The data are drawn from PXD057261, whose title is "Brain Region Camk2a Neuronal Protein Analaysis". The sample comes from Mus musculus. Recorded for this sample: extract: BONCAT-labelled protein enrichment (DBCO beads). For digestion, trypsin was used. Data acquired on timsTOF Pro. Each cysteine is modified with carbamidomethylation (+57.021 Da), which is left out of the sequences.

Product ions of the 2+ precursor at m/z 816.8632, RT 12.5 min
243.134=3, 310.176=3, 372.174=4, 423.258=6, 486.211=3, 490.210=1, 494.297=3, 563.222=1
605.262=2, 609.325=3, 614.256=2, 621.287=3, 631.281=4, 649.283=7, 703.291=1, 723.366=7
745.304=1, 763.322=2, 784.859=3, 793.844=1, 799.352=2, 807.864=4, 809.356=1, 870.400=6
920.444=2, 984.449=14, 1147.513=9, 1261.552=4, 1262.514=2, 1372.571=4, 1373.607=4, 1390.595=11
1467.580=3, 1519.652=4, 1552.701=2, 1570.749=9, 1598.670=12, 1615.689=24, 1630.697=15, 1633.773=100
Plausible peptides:
* LEENYNM[Oxidation]NDALYK, confident
Mods: oxidation on M7 | Elemental formula: C70H105N17O26S | Monoisotopic mass: 1631.7137 Da | Mass error: -1.2 ppm | Explained intensity: 35% | Cleavages seen: 11 of 12 | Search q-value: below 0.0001 | Precursor neutral mass: 1631.712 Da
Peak assignments:
mz,ion
310.18,y2
423.26,y3
494.30,y4
609.33,y5
723.37,y6
870.40,y7
984.45,y8
1147.51,y9
1261.55,y10
631.28,y10^2+
1390.60,y11
1519.65,y12
243.13,b2
372.17,b3
649.28,b5
763.32,b6
920.44,y8-64
1372.57,y11-18
621.29,a5
807.86,p-18^2+